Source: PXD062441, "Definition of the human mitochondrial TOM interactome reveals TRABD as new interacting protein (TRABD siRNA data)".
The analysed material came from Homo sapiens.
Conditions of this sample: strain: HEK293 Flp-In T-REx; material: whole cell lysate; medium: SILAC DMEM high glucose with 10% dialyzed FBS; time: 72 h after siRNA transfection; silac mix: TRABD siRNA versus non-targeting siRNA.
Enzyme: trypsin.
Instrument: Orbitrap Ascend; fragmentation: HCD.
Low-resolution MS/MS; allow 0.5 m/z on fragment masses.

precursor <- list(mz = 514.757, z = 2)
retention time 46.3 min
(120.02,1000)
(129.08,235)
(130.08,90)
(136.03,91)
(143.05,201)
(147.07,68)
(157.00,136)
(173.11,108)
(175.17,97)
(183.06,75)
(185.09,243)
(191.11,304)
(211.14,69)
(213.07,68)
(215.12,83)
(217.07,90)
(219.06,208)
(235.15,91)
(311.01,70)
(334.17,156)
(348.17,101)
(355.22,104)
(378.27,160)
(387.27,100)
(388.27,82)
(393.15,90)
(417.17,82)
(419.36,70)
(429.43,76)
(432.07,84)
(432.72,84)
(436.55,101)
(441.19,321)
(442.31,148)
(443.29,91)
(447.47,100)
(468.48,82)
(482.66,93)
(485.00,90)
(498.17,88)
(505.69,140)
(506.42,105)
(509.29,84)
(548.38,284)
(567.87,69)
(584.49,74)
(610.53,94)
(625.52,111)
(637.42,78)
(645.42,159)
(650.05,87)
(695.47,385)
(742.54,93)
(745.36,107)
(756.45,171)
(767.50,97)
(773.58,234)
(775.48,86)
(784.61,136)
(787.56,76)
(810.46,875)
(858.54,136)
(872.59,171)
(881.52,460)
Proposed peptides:
1. FADFTVYR(+10.01) - 99%
Modifications: a heavy SILAC label on R8
Elemental formula: C43[13C]6H67N7[15N]4O13
Bonds covered: 6 of 7
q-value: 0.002
Neutral mass: 1027.499 Da
Assigned peaks:
imm(Y)	136.03
y1	185.09
a2	191.11
b2	219.06
b3	334.17
y2	348.17
y3-H2O	429.43
y7 2+	441.19
parent-H2O 2+	505.69
y4	548.38
y5	695.47
y6	810.46
y7	881.52